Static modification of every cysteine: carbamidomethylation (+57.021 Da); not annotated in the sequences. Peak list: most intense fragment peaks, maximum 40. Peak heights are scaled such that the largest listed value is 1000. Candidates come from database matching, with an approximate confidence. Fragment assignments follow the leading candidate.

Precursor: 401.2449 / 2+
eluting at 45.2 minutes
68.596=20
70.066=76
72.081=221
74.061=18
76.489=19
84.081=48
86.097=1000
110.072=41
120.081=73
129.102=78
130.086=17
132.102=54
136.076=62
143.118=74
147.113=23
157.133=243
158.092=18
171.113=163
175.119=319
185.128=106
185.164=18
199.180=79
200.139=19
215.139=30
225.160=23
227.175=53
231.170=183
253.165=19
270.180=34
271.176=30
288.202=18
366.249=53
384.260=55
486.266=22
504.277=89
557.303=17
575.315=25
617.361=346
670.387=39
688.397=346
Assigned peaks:
m/z 175.12: y1+ +R
m/z 288.20: y2+ +I
m/z 504.28: y4+ +SE
m/z 575.32: y5+ +A
m/z 688.40: y6+ +L
m/z 227.18: b2+ +IL
m/z 158.09: y1-NH3+
m/z 271.18: y2-NH3+
m/z 486.27: y4-H2O+
m/z 557.30: y5-H2O+
m/z 670.39: y6-H2O+
m/z 199.18: a2+
m/z 157.13: int LA-CO
m/z 185.13: int LA
m/z 86.10: imm(L/I)
First choice: ILASEIR
P(correct): 85%
Chemical formula: C35H64N10O11
Monoisotopic mass: 800.4756 Da
Mass error: -0.4 ppm
Cleavages seen: 5 of 6
Measured neutral mass: 800.475 Da
Stretches of unproven order: S4-E5

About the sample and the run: Sample organism: Homo sapiens. Recorded for this sample: material: healthy skin; clinical group: healthy volunteer. Digestion: trypsin. Mass spectrometer Q Exactive, fragmentation HCD.